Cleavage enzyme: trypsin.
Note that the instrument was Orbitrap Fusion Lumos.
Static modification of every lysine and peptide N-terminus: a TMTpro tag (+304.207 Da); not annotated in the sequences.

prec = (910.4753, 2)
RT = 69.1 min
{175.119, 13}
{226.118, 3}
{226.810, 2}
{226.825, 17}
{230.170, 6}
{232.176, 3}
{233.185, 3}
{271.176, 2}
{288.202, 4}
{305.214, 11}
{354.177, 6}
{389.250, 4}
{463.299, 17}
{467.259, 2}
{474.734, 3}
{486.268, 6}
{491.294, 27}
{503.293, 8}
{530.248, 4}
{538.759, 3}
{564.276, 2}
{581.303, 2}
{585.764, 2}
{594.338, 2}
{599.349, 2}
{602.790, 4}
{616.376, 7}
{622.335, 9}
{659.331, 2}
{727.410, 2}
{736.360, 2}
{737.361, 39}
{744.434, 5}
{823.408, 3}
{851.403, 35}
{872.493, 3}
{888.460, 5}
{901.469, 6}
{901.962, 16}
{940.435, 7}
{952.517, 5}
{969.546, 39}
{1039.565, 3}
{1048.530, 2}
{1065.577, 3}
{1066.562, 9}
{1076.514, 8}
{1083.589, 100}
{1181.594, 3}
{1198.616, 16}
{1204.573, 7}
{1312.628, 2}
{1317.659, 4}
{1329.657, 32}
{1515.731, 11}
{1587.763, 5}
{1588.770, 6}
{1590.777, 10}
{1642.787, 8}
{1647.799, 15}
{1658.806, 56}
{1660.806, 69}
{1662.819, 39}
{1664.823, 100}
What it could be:
  WMDNPQQLNTLR (prob. 99%)
PTMs: only the fixed ones | Molecular formula: C73[13C]7H127N21[15N]2O23S | Monoisotopic mass: 1818.9371 Da | Precursor mass error: -0.6 ppm | Backbone bonds with an ion: 11 of 11 | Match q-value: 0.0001
Assigned peaks: y(1) at 175.12; int. PQ at 226.12; y(2)-NH3 at 271.18; y(2) at 288.20; whole tag at 305.21; int. PQQ at 354.18; y(3) at 389.25; a(1) at 463.30; int. PQQL at 467.26; y(4)-NH3 at 486.27; b(1) at 491.29; y(4) at 503.29; int. PQQLN at 581.30; a(2) at 594.34; y(5)-NH3 at 599.35; y(5) at 616.38; b(2) at 622.34; y(6)-NH3 at 727.41; b(3) at 737.36; y(6) at 744.43; a(4) at 823.41; b(4) at 851.40; y(7) at 872.49; prec-H2O(2+) at 901.47; prec-NH3(2+) at 901.96; y(8)-NH3 at 952.52; y(8) at 969.55; y(9)-H2O at 1065.58; y(9)-NH3 at 1066.56; b(6) at 1076.51; y(9) at 1083.59; y(10)-NH3 at 1181.59; y(10) at 1198.62; b(7) at 1204.57; y(11)-NH3 at 1312.63; b(8) at 1317.66; y(11) at 1329.66; b(10)-NH3 at 1515.73